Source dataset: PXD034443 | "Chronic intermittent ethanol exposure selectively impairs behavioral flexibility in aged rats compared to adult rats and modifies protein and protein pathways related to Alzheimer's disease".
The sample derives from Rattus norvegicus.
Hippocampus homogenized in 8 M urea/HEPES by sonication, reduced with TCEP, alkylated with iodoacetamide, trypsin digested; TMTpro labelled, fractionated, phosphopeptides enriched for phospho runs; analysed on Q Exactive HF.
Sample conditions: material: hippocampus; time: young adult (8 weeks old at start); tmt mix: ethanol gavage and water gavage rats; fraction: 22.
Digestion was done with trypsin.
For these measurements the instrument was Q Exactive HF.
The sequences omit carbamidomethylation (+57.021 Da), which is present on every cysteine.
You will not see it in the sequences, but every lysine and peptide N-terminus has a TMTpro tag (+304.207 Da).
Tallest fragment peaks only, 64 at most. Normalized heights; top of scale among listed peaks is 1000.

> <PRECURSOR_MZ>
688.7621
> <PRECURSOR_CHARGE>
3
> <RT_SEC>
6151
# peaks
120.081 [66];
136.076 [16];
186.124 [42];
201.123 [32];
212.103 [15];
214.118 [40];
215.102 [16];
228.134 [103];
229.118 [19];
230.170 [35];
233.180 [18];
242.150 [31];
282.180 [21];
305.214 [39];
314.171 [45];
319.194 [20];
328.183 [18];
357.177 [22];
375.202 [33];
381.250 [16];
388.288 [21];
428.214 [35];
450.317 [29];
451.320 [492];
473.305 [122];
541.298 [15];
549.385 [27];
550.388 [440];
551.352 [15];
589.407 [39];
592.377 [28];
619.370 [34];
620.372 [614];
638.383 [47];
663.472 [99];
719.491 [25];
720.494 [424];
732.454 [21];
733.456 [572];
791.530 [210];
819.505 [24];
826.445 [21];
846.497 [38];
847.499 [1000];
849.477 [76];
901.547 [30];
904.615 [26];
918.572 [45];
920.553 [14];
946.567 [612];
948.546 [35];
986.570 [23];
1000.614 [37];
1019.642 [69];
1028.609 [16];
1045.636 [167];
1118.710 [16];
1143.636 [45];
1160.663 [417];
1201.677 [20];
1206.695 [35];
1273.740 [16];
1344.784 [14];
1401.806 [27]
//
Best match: PAFLNVVDIAGLVK
Match confidence: confident, 99%
Alternative assignments: none found
Modifications: only the fixed ones; Molecular formula: C85[13C]14H164N18[15N]4O24; Theoretical neutral mass: 2063.2640 Da; Error: +0.2 ppm; Share of listed intensity explained: 89%; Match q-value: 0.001; Neutral mass: 2063.264 Da; Residues the ladder does not order: P1-A2
Ion assignments: 120.081 = imm. F, 186.124 = int. NV-CO, 201.123 = int. DI-CO, 214.118 = int. NV, 215.102 = int. VD, 228.134 = int. LN, 229.118 = int. DI, 242.150 = int. IAG, 305.214 = cleaved tag, 314.171 = int. VVD, 357.177 = int. DIAG, 375.202 = int. FLN, 428.214 = int. NVVD, 451.320 = y1, 473.305 = b2, 550.388 = y2, 592.377 = a3, 620.372 = b3, 663.472 = y3, 720.494 = y4, 733.456 = b4, 791.530 = y5, 819.505 = a5, 847.499 = b5, 904.615 = y6, 918.572 = a6, 946.567 = b6, 1019.642 = y7, 1028.609 = b7-NH3, 1045.636 = b7, 1118.710 = y8, 1143.636 = b8-NH3, 1160.663 = b8, 1273.740 = b9, 1344.784 = b10, 1401.806 = b11